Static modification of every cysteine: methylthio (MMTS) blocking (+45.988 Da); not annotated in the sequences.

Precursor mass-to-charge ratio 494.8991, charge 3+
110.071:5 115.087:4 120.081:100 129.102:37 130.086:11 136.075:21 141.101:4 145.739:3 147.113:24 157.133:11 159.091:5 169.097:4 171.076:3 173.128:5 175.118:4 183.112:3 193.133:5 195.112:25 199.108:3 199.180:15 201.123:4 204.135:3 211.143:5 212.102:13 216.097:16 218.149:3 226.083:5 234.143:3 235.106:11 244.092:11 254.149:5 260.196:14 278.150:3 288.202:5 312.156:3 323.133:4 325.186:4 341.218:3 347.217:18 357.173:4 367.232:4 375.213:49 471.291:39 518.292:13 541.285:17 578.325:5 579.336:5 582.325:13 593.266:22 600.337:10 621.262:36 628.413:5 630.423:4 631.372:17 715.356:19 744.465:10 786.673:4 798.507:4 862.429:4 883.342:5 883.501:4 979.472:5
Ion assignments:
  120.081 imm(F)
  375.213 b3
  471.291 y4
  129.102 y1-H2O
  621.262 b5
  147.113 y1
  593.266 a5
  715.356 y6
  347.217 a3
  260.196 y2
  582.325 y5-H2O
  212.102 int(PN)
  130.086 y1-NH3
  600.337 y5
  325.186 int(PNL)
  862.429 y7
Putative IDs:
1. RAFPCFDEPNLK: 99%
PTMs: only the fixed ones | Calculated monoisotopic mass: 1481.6795 Da | Intensity explained: 57%

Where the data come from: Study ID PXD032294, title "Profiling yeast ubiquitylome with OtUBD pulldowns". Sample organism: Saccharomyces cerevisiae. Sample details: material: whole cell lysate, affinity pulldown eluate; medium: YPD; time: mid-exponential phase. The enzyme used for digestion was trypsin. These spectra were measured on Q Exactive.